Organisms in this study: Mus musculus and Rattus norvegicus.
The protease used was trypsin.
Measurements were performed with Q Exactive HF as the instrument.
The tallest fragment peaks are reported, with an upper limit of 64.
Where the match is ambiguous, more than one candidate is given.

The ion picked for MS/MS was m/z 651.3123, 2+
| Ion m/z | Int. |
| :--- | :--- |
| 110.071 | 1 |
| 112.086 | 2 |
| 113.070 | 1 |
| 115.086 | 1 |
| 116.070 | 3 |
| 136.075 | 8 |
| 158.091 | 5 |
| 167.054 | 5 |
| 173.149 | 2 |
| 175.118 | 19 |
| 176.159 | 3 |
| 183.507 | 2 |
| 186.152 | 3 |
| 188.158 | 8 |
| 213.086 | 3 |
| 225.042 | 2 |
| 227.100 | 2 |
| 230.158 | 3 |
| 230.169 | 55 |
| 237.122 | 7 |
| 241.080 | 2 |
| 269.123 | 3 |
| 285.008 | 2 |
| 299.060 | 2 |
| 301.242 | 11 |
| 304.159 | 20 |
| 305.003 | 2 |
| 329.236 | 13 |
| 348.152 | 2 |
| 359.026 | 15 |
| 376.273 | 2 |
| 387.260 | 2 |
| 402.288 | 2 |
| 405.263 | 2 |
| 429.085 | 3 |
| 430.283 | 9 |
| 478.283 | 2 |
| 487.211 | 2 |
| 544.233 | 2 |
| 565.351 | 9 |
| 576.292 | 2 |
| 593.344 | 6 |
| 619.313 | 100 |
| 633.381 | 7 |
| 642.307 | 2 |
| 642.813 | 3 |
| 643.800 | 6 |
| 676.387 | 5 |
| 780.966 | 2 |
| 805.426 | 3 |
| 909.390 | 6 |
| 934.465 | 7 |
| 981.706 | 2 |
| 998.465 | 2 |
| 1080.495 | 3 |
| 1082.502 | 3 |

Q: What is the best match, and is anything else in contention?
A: (+229.16)-VTYM(+15.99)EEER
Posterior probability: 99%

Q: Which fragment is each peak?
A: imm R-NH3 at 112.086, imm Y at 136.075, y(1)-NH3 at 158.091, y(1) at 175.118, intact tag at 230.169, a(1) at 301.242, y(2) at 304.159, b(1) at 329.236, a(2) at 402.288, b(2) at 430.283, y(4)-H2O at 544.233, a(3) at 565.351, b(3) at 593.344, precursor-CH4SO++ at 619.313, precursor-H2O++ at 642.307, precursor-H2O++ isotope at 642.813, b(4)-CH4SO at 676.387, b(5)-CH4SO at 805.426, y(7)-CH4SO at 909.390, b(6)-CH4SO at 934.465, b(6) at 998.465